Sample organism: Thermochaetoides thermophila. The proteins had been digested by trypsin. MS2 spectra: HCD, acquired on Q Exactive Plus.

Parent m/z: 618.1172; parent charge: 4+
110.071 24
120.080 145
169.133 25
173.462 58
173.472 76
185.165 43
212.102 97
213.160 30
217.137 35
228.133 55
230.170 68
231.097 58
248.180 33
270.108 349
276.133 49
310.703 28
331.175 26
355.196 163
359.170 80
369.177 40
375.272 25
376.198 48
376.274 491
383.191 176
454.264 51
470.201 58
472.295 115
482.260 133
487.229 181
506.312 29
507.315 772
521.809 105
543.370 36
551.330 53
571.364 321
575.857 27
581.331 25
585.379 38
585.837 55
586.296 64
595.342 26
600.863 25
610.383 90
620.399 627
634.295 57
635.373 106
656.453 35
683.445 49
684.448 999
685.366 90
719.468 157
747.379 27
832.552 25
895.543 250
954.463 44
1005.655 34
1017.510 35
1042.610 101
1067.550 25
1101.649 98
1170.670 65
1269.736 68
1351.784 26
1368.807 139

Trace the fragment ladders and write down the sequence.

The 4+ precursor ion, m/z 618.1172, has neutral mass 2468.440 Da.

Series: y; read from: C-terminus; start: water plus a proton (19.018):
y1 376.274: +357.256 = K(+229.16)
y2 507.315: +131.041 = M
y3 620.399: +113.084 = L/I
y4 719.468: +99.069 = V
y5 832.552: +113.084 = L/I
y 1101.649: +269.097 = an unresolved gap
Remainder from the last y ion to MH+: 1367.80 = an unresolved gap

Beginning at a proton (1.007), read the b ions from the N-terminus:
b2 472.295: +471.288 = a mass that would fit E + L/I, after taking off the terminal +229.16
b3 571.364: +99.069 = V
b4 684.448: +113.084 = L/I
b6 895.543: +211.095 = a mass that would fit N + P
b7 1042.610: +147.067 = F
b8 1170.670: +128.060 = Q
b9 1269.736: +99.066 = V
b10 1368.807: +99.071 = V

Putting the steps together: (471.288 Da)VL(211.095 Da)FQVV(269.097 Da)LVLMK[+229.1629]. This is not a full sequence. Leu and Ile weigh the same, so both are written L.

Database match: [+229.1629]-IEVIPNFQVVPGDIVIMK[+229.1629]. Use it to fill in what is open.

471.288: [+229.1629]-IE, 471.290 by calculation
211.095: PN, 211.096 by calculation
269.097: PGD, 269.101 by calculation
Whole peptide: calculated 2468.448 Da, measured 2468.440.

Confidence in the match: 0.99
Interpreted peaks: imm. F at 120.080 | internal VI-28 at 185.165 | internal PN at 212.102 | internal VI at 213.160 | internal QV at 228.133 | whole tag at 230.170 | internal PGD at 270.108 | internal FQ at 276.133 | y3(2+) at 310.703 | internal PNF at 359.170 | internal VPGD at 369.177 | y1 at 376.274 | internal PGDI at 383.191 | b2 at 472.295 | internal PGDIV at 482.260 | internal PNFQ at 487.229 | y2 at 507.315 | a3 at 543.370 | y8(2+) at 551.330 | b3 at 571.364 | internal PNFQV at 586.296 | internal PGDIVI at 595.342 | y9(2+) at 600.863 | y3 at 620.399 | a4 at 656.453 | b4 at 684.448 | internal PNFQVV at 685.366 | y4 at 719.468 | y5 at 832.552 | b6 at 895.543 | b7 at 1042.610 | y8 at 1101.649 | b8 at 1170.670 | b9 at 1269.736 | b10-17 at 1351.784 | b10 at 1368.807